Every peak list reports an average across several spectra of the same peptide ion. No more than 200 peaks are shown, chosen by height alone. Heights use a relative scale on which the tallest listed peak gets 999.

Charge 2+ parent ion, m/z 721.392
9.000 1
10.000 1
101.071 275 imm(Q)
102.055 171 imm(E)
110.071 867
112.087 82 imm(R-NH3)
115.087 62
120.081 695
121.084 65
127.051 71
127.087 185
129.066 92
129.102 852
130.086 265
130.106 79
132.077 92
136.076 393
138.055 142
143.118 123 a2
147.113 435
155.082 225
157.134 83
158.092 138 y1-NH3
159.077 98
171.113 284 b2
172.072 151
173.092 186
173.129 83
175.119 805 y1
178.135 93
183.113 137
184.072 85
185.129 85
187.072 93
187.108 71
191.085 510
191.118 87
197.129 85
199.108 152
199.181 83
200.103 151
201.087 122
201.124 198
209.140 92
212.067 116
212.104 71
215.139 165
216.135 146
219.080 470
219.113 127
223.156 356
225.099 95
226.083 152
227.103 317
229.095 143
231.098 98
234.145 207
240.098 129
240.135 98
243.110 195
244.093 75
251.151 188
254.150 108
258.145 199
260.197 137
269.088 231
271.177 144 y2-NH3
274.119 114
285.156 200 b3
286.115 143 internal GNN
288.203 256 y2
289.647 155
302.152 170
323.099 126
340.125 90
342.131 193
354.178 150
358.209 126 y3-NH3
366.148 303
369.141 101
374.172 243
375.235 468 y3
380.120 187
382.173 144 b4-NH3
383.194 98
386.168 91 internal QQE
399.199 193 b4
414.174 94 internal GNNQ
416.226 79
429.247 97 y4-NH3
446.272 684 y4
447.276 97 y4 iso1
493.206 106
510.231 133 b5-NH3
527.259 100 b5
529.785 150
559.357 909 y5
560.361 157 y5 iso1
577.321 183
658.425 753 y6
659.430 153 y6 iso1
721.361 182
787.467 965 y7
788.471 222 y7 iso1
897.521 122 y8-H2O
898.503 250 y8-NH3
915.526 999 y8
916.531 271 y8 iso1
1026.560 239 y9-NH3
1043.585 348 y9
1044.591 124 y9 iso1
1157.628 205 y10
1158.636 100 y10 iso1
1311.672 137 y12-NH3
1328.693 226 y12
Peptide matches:
1. IGNNQQEVLASLR (0.99)
Chemical formula: C60H104N20O21; Bond coverage: 12 of 12; Protein match: 3-oxoacyl-[acyl-carrier-protein] synthase 1 (fabB, P0A953); Organism: Escherichia coli; Order not shown by the fragments: none

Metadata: Sample origin: Escherichia coli. Fragmented by HCD.